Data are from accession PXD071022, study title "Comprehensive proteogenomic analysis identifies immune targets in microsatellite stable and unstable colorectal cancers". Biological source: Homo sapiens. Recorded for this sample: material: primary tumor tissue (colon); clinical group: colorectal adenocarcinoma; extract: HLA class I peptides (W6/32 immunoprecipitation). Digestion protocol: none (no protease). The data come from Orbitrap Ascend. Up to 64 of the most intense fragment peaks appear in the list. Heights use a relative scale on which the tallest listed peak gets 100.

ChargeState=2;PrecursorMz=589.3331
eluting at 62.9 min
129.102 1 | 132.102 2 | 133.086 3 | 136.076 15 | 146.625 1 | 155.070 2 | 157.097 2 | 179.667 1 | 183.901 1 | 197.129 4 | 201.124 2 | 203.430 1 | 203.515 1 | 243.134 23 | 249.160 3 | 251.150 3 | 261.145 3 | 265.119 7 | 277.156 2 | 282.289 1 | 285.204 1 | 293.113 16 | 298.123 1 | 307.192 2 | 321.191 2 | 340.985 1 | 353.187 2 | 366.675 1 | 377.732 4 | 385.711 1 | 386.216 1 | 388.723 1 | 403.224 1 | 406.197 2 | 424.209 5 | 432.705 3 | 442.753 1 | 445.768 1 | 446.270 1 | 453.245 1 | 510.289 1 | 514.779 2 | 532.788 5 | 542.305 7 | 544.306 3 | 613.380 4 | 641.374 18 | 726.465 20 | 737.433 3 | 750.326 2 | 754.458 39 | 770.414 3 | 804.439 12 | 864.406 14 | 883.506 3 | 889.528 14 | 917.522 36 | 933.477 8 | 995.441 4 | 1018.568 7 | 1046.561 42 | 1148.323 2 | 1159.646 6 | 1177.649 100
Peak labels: 132.102 y1 +L, 261.145 y2 +E, 424.209 y3 +Y, 285.204 b2 +KR, 542.305 b4 +QE, 641.374 b5 +V, 321.191 b5(2+), 754.458 b6 +I, 377.732 b6(2+), 917.522 b7 +Y, 1046.561 b8 +E, 243.134 y2-18, 406.197 y3-18, 737.433 b6-17, 514.779 b8-18(2+), 613.380 a5, 726.465 a6, 889.528 a7, 1018.568 a8, 249.160 int(IY-28), 265.119 int(YE-28), 277.156 int(IY), 293.113 int(YE), 136.076 Y immonium
Suggested sequence: KRQEVIYEL
Match confidence: almost certain, 99%
Formula: C53H88N14O16 | Calculated mass: 1176.6503 Da | Error: +1.2 ppm | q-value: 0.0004 | Protein match: A-kinase anchor protein 13 (AKAP13, Q12802) | Protein positions: 1994-2002 | Species: Homo sapiens | Neutral mass: 1176.652 Da | Order taken from the database: K1-R2, Q3-E4